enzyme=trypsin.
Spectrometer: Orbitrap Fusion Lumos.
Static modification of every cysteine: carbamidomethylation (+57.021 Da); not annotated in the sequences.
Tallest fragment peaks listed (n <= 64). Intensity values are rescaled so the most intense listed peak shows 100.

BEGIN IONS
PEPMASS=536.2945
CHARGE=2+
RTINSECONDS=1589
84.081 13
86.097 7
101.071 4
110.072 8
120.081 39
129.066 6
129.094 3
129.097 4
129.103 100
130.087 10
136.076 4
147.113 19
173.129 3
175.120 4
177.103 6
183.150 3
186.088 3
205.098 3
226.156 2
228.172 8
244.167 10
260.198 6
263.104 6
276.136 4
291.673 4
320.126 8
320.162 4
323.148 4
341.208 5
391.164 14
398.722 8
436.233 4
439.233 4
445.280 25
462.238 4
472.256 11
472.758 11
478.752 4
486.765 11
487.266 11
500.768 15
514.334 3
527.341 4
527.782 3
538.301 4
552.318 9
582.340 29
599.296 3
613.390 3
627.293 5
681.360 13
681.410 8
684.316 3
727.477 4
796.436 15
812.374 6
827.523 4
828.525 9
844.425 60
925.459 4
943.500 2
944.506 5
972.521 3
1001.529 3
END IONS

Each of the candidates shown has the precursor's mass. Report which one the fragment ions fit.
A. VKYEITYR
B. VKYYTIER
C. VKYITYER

A - VKYEITYR. The b and y ion matches total 8 for A, 6 for B and 6 for C.

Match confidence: confident
Peak annotations:
175.120,y1
439.233,y3
552.318,y4
681.360,y5
844.425,y6
972.521,y7
486.765,y7^2
228.172,b2
527.782,precursor-NH3^2
84.081,imm. K-NH3
86.097,imm. L/I
136.076,imm. Y
487.266,y7^2 M+1